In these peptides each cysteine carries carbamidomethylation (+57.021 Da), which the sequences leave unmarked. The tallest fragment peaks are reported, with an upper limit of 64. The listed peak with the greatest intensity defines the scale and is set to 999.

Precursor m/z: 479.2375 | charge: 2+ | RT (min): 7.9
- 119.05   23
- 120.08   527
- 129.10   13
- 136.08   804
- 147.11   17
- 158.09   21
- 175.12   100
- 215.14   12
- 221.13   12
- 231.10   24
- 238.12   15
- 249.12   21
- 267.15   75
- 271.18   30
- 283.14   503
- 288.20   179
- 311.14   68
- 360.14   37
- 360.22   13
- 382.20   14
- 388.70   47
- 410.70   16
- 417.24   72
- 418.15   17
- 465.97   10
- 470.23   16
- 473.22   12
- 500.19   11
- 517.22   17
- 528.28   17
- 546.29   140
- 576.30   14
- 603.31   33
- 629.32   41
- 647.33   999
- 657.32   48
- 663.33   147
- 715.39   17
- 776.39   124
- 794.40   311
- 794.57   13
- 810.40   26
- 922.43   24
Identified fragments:
- y5, 647.33
- imm(Y), 136.08
- imm(F), 120.08
- a2, 283.14
- y6, 794.40
- y2, 288.20
- y4, 546.29
- y6-H2O, 776.39
- y1, 175.12
- y3, 417.24
- b2, 311.14
- y6-H2O++, 388.70
- y5-H2O, 629.32
- internal TEE, 360.14
- y2-NH3, 271.18
- internal TE, 231.10
- y1-NH3, 158.09
- internal FT, 249.12
- y4-H2O, 528.28
- prec-H2O++, 470.23
- internal TEEL, 473.22
- internal FT-CO, 221.13
Peptide: YFTEELR [99%]
Calculated mass: 956.4603 Da | Precursor mass error: +0.1 ppm | Intensity explained: 88% | Backbone bonds with an ion: 6 of 6 | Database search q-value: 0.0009 | Observed mass: 956.460 Da | Order taken from the database: none

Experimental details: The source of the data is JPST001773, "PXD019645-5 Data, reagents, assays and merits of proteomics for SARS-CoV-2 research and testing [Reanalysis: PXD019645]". The protease used was trypsin. The data come from Orbitrap Fusion Lumos.